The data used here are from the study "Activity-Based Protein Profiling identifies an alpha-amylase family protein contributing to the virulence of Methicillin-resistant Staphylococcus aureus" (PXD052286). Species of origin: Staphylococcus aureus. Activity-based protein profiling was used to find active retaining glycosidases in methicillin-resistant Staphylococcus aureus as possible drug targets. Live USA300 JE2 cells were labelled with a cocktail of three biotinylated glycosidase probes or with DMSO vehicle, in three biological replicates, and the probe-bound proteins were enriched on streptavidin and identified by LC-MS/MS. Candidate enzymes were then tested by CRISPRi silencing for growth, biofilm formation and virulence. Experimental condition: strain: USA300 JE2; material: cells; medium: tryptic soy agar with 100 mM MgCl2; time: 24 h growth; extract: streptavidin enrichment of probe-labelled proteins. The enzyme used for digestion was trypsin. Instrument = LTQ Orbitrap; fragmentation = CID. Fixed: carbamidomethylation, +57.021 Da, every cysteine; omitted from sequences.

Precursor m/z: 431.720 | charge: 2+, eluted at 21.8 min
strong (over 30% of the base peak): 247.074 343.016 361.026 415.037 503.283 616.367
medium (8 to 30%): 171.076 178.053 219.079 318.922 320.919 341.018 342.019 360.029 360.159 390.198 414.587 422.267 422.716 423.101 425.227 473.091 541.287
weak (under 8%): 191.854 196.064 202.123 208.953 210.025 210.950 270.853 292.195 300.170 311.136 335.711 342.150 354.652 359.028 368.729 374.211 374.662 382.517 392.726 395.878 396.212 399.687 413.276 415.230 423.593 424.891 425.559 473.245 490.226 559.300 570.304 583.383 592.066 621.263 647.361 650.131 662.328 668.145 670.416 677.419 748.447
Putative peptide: DMILNEK, 0.80
Measured neutral mass: 861.425 Da
Explained peaks: 219.079: a2; 247.074: b2; 300.170: y5-NH3++; 342.150: b3-H2O; 360.159: b3; 374.211: y6++; 390.198: y3; 422.716: precursor-H2O++; 473.245: b4; 503.283: y4; 616.367: y5